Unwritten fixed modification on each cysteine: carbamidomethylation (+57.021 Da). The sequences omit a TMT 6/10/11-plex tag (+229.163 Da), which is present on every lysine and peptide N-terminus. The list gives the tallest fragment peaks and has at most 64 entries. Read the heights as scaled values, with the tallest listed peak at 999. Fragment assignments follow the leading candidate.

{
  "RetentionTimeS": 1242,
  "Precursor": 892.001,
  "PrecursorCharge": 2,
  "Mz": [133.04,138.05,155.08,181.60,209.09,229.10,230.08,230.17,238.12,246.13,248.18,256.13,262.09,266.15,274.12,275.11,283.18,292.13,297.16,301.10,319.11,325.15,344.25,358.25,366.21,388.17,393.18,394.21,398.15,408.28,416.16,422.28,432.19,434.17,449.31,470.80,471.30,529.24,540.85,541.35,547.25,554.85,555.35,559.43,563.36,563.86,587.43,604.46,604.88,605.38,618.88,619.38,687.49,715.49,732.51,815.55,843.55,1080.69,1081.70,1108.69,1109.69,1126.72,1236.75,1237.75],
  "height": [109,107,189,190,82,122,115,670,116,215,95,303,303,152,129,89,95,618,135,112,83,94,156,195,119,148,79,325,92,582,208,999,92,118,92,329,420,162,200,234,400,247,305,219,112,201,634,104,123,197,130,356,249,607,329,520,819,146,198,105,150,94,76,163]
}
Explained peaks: 292.13 = y2 +CI, 393.18 = y3 +T, 547.25 = y5 +PG, 587.43 = b1 +K, 715.49 = b2 +Q, 843.55 = b3 +Q, 1108.69 = b6 +PPA, 554.85 = b6^2+, 1236.75 = b7 +Q, 618.88 = b7^2+, 274.12 = y2-H2O, 432.19 = y4-H2O, 529.24 = y5-H2O, 559.43 = a1, 687.49 = a2, 815.55 = a3, 1080.69 = a6, 238.12 = internal PGT-H2O, 256.13 = internal PGT, 266.15 = internal PPA, 297.16 = internal PAQ, 301.10 = internal GTC-H2O, 319.11 = internal GTC, 394.21 = internal QPPA, 416.16 = internal PGTC, 133.04 = imm. C(cam), 230.17 = whole tag, 555.35 = b6^2+ isotope
Top candidate: KQQPPAQPGTCI
ID confidence: near certain
Modifications: only the fixed ones
Elemental formula: C72[13C]8H133N19[15N]2O22S
Backbone bonds with an ion: 7 of 11
From protein: Attractin (Atrn, Q99J86)
Species: Rattus norvegicus
Precursor neutral mass: 1781.987 Da

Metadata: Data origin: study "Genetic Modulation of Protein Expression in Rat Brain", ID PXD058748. The sample derives from Rattus norvegicus. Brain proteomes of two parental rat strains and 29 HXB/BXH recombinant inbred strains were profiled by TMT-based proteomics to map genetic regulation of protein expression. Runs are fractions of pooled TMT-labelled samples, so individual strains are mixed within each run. The sample: material: whole brain. Digestion: trypsin. Instrument: Orbitrap Fusion; fragmentation: HCD.